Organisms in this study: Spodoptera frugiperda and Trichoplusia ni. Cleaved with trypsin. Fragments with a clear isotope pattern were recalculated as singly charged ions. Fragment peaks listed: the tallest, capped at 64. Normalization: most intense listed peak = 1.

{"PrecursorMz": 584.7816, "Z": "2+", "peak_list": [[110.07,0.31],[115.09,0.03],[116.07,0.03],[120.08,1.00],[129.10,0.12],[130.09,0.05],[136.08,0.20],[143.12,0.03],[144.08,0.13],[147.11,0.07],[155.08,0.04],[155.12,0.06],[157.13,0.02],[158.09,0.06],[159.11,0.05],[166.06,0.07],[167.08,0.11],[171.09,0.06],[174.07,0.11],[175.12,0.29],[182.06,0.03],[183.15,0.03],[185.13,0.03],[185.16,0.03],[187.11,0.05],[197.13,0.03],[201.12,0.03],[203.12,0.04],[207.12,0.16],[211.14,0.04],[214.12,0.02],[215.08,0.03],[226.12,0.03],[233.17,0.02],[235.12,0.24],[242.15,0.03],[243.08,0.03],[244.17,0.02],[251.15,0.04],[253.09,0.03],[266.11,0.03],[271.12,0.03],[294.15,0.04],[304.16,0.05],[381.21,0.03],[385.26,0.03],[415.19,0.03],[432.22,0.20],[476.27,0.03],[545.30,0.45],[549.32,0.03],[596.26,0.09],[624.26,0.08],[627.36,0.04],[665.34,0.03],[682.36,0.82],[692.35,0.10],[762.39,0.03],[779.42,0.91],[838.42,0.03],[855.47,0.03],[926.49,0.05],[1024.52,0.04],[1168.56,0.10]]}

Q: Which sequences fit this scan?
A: [-17.0265]-QMFPHLQER
Chance of being right: 99%
Other candidates: none

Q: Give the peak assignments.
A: 110.07 -> immonium H, 120.08 -> immonium F, 158.09 -> y_1-NH3, 175.12 -> y_1, 207.12 -> int(PH-CO), 215.08 -> a_2, 235.12 -> int(PH), 242.15 -> int(LQ), 243.08 -> b_2, 251.15 -> int(HL), 304.16 -> y_2, 381.21 -> y_6-H2O²⁺, 415.19 -> y_3-NH3, 432.22 -> y_3, 476.27 -> int(PHLQ), 545.30 -> y_4, 596.26 -> a_5, 624.26 -> b_5, 665.34 -> y_5-NH3, 682.36 -> y_5, 762.39 -> y_6-NH3, 779.42 -> y_6, 926.49 -> y_7, 1168.56 -> precursor

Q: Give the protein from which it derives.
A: protein O-GlcNAc transferase (LOC118276516, A0A2H1VIU1, Spodoptera frugiperda), residues 734 to 742; number of other genes with the same peptide: 1.